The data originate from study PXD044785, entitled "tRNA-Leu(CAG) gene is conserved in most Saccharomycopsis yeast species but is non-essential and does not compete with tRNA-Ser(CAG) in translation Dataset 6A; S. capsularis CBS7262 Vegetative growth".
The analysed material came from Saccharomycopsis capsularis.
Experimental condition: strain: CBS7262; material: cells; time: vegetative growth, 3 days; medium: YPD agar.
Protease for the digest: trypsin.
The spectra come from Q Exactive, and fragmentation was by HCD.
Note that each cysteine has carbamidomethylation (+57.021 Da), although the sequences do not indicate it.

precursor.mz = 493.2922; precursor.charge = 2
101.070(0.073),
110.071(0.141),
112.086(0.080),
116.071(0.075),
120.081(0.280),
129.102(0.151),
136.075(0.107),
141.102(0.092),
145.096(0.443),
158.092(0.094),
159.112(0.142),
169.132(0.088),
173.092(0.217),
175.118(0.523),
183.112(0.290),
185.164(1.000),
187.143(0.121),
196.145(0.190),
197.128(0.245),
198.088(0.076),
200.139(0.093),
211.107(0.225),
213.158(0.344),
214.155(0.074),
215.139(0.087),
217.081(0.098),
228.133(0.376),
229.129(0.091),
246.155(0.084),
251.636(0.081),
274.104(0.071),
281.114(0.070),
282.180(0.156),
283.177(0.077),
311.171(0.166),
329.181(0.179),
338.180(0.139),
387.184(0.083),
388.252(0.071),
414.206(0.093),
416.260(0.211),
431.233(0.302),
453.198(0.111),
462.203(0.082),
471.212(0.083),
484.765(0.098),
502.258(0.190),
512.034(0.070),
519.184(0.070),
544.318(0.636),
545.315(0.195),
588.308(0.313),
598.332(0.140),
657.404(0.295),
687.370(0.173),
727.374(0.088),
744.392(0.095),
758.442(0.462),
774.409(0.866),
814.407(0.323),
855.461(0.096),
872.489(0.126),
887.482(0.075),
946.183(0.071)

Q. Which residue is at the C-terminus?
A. The residue is arginine (R).

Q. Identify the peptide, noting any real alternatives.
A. LNTLLNAAR (0.99)

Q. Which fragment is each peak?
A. 175.118 y1, 246.155 y2, 431.233 y4, 544.318 y5, 657.404 y6, 758.442 y7, 872.489 y8, 228.133 b2, 329.181 b3, 158.092 y1-NH3, 229.129 y2-NH3, 414.206 y4-NH3, 855.461 y8-NH3, 211.107 b2-NH3, 311.171 b3-H2O, 200.139 a2, 112.086 imm. R-NH3

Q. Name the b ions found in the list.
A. b2 and b3.

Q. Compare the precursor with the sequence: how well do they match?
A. Calculated m/z: 493.2931; error: -1.8 ppm.

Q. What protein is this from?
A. Nam8 protein (DASC09_062030, A0AAV5QWE2, Saccharomycopsis crataegensis), residues 535 to 543.

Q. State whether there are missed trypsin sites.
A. There are none.